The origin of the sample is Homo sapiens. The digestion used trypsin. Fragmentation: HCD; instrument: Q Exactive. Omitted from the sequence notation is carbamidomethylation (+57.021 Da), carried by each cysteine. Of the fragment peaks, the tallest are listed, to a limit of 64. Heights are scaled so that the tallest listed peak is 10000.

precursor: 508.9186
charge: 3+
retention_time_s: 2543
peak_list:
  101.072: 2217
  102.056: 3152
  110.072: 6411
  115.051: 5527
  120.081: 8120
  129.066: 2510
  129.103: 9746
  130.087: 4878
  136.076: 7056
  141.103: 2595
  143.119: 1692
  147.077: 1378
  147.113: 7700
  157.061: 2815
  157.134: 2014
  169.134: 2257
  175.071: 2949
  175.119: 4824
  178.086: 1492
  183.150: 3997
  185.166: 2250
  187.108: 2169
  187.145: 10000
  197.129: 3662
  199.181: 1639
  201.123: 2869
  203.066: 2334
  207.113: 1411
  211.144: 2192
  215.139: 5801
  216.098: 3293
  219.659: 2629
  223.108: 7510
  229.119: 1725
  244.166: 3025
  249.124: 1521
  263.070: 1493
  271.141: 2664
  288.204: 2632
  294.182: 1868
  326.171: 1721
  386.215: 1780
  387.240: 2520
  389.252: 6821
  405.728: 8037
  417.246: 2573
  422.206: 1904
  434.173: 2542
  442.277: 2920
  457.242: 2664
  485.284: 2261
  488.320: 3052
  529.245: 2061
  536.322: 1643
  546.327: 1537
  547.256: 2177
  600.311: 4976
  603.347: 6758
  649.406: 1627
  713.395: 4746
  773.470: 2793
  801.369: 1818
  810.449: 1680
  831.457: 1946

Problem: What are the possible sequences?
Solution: NTM[Oxidation]ALM[Oxidation]DLDVK[GG]K [high]

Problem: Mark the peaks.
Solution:
129.10,y1-H2O
130.09,y1-NH3
147.11,y1
216.10,b2
389.25,y2
434.17,b4
488.32,y3
529.25,b5-H2O
547.26,b5
603.35,y4
831.46,y6

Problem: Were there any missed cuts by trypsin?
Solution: No, none.